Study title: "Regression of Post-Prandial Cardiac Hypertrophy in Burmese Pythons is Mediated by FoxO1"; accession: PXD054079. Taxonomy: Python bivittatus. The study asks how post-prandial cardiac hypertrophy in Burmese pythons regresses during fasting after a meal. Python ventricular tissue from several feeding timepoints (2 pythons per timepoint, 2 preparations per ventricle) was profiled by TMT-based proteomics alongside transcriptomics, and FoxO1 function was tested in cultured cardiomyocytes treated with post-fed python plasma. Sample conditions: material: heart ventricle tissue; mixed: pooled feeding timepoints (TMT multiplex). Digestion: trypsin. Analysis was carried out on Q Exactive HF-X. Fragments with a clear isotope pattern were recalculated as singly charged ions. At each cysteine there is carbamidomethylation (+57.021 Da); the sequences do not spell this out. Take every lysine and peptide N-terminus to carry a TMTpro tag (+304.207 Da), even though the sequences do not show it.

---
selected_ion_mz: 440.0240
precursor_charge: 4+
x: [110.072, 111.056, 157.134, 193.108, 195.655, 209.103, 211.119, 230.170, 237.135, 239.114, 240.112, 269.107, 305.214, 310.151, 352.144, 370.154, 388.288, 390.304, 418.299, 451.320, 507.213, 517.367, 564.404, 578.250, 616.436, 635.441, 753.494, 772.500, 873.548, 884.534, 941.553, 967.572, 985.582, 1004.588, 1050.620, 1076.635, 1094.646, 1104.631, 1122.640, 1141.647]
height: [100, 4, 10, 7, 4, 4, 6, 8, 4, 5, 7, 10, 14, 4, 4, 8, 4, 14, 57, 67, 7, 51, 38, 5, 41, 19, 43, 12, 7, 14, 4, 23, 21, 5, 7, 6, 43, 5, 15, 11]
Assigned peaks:
451.32 y1 +K
564.40 y2 +L
635.44 y3 +A
772.50 y4 +H
873.55 y5 +T
1004.59 y6 +M
1141.65 y7 +H
418.30 b1 +I
517.37 b2 +V
616.44 b3 +V
753.49 b4 +H
884.53 b5 +M
985.58 b6 +T
1122.64 b7 +H
967.57 b6-18
1104.63 b7-18
390.30 a1
1094.65 a7
209.10 int(HA)
211.12 int(TH-28)
237.14 int(VH)
239.11 int(TH)
269.11 int(HM)
310.15 int(THA)
352.14 int(HMT-18)
370.15 int(HMT)
507.21 int(HMTH)
110.07 imm H
305.21 whole tag
Best candidate: IVVHMTHALK
P(correct): 99%
Lower-ranked matches: none close
Bond coverage: 9 of 9
Measured neutral mass: 1756.067 Da